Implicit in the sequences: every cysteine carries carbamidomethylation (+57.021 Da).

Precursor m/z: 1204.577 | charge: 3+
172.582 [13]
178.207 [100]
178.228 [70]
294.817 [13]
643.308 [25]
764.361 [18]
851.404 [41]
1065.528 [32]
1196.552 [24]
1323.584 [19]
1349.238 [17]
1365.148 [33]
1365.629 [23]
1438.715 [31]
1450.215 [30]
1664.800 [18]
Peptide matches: {"AAAASAAEAGIATTGTEDSDDALLK[+114.0429]MTISQQEFGR": 0.60}
Neutral mass: 3610.709 Da
Peak labels: y7 (851.404) | y9 (1065.528) | y11 (1438.715) | b8 (643.308) | y10 (1196.552) | y6 (764.361)

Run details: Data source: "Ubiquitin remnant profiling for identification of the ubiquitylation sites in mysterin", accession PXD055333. This sample is of Homo sapiens origin. Recorded for this sample: strain: HEK293T; material: cells; genotype: mysterin ATPase mutant (K2426A/K2775A) overexpression; extract: K-ε-GG ubiquitin remnant peptide enrichment. Protease: trypsin. Precursors were fragmented using HCD; instrument: Orbitrap Fusion Lumos.